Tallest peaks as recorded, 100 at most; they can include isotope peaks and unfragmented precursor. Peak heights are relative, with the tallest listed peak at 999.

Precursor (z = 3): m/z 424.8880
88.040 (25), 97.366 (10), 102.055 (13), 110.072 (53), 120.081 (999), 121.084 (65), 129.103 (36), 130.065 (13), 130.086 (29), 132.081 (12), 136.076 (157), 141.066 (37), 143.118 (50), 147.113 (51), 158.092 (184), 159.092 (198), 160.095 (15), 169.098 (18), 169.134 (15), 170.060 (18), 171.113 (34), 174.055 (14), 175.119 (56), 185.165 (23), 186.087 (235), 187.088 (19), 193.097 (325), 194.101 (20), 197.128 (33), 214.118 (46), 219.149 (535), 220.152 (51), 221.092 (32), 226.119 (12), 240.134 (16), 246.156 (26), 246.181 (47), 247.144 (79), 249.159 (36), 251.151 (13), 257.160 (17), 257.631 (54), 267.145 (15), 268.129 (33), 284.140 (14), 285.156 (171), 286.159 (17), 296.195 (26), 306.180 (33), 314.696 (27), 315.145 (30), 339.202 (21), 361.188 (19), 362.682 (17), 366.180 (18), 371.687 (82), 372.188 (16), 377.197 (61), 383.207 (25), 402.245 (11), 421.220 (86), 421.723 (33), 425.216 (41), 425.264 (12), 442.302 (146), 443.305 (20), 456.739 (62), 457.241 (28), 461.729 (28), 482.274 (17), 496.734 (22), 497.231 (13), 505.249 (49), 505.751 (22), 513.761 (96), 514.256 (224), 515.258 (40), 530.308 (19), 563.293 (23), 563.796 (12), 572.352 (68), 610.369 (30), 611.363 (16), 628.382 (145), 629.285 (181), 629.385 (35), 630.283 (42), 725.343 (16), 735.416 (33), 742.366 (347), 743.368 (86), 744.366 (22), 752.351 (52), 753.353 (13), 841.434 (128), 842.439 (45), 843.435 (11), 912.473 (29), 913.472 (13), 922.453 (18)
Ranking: {"FVNAVLDHMAR": 0.99}
PTMs: none | Precursor mass error: -1.8 ppm | Bond coverage: 10 of 10 | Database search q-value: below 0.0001 | Source protein: Transcription antitermination protein NusB (nusB, A1B2A9) | Taxon: Paracoccus denitrificans | Neutral mass: 1271.642 Da | Order not shown by the fragments: none
Peak identities: imm. F = 120.081, a2 = 219.149, y6 = 742.366, int NA = 186.087, y4 = 514.256, y1-NH3 = 158.092, y5 = 629.285, int VNA = 285.156, y7 = 841.434, y9++ = 513.761, y6 M+1 = 743.368, y7++ = 421.220, y6++ = 371.687, b2 = 247.144, imm. F M+1 = 121.084, y8++ = 456.739, y3 = 377.197, y1 = 175.119, y4++ = 257.631, imm. H = 110.072, a2 M+1 = 220.152, int AV-CO = 143.118, b9-H2O++ = 505.249, int VN = 214.118, y7 M+1 = 842.439, y5 M+1 = 630.283, y4 M+1 = 515.258, int AV = 171.113, y7++ M+1 = 421.723, y5++ = 315.145, y8 = 912.473, y8++ M+1 = 457.241, y2 = 246.156, imm. D = 88.040, y10++ = 563.293, b9-H2O++ M+1 = 505.751, y6 M+2 = 744.366, b3 = 361.188, int NA M+1 = 187.088, int LDH = 366.180, y6-H2O++ = 362.682, int VNA M+1 = 286.159, y6++ M+1 = 372.188, y6-NH3 = 725.343, y8 M+1 = 913.472, y10++ M+1 = 563.796, y7 M+2 = 843.435

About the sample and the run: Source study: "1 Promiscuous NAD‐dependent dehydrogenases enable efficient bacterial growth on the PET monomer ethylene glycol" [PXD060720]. Sampled organism(s): Paracoccus denitrificans SD1. Sample conditions: material: cells. The protease here was trypsin. Note that the data were acquired on Orbitrap Exploris 480 with HCD fragmentation.